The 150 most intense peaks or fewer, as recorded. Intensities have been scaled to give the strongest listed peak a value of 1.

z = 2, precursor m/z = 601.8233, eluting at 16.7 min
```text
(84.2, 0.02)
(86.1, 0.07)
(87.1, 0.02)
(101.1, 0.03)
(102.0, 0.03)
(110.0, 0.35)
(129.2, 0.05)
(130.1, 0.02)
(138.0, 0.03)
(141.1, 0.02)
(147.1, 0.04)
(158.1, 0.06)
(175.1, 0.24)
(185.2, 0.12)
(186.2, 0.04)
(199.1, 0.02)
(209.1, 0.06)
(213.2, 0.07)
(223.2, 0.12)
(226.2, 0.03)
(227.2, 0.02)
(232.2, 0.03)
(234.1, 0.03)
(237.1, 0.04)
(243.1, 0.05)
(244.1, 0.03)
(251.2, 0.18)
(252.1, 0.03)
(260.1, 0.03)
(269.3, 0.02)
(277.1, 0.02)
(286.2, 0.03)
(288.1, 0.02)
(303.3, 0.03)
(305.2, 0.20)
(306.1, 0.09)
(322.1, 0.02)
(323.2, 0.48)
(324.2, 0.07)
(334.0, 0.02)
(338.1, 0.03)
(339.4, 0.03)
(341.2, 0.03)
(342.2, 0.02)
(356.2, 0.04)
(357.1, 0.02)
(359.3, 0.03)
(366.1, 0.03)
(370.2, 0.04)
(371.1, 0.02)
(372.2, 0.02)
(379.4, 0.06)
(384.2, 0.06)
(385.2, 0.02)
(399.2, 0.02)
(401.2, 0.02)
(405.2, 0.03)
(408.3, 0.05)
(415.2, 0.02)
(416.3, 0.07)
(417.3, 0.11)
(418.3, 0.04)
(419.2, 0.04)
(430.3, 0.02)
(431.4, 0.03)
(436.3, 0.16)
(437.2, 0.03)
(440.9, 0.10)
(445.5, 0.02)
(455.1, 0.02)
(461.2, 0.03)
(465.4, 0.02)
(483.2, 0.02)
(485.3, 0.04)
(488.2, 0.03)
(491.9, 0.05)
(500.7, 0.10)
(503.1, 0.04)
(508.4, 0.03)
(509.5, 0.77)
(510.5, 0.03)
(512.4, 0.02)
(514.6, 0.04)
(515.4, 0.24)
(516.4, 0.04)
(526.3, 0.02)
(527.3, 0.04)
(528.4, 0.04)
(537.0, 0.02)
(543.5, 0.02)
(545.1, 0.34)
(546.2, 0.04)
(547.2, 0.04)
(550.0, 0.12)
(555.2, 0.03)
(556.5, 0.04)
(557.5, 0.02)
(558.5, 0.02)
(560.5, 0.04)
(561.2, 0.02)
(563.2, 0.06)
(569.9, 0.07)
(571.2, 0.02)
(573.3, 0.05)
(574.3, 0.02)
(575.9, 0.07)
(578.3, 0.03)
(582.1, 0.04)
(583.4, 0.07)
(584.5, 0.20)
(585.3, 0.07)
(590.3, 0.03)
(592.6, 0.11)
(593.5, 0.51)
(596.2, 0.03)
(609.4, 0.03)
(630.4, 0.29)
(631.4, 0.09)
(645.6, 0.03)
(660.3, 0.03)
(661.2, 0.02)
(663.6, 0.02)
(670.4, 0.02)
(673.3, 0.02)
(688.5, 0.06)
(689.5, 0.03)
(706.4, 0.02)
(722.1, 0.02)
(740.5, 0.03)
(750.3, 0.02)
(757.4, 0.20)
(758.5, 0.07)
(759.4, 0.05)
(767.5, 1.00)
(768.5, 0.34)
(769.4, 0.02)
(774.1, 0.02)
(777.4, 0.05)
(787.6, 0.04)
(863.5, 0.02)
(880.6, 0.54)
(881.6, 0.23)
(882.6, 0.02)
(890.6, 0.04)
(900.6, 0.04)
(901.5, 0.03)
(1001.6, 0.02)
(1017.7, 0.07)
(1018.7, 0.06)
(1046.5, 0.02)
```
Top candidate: NAHLHDVLQR, very strong, 99%
Modified residues: none | Monoisotopic mass: 1201.6316 Da | Error: +0.4 ppm | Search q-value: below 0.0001 | Source protein: Uncharacterized protein (TGME49_313480, S8ERD7) | Organism: Toxoplasma gondii | Precursor neutral mass: 1201.632 Da | Order not shown by the fragments: none
Peak annotations: 86.1 is imm L/I, 110.0 is imm H, 175.1 is y1+, 286.2 is y2-NH3+, 303.3 is y2+, 305.2 is b3-H2O+, 323.2 is b3+, 408.3 is a4+, 416.3 is y3+, 436.3 is b4+, 437.2 is b4+ isotope, 440.9 is y7++, 509.5 is y8++, 515.4 is y4+, 516.4 is y4+ isotope, 545.1 is y9++, 573.3 is b5+, 574.3 is b5+ isotope, 630.4 is y5+, 631.4 is y5+ isotope, 670.4 is b6-H2O+, 688.5 is b6+, 689.5 is b6+ isotope, 767.5 is y6+, 768.5 is y6+ isotope, 880.6 is y7+, 881.6 is y7+ isotope, 900.6 is b8+, 901.5 is b8+ isotope, 1017.7 is y8+

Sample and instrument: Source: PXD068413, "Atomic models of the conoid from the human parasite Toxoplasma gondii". The sample under study is from Toxoplasma gondii. Digestion enzyme: trypsin. Data acquired on Orbitrap Eclipse. Expect fragment mass errors of up to 0.5 m/z.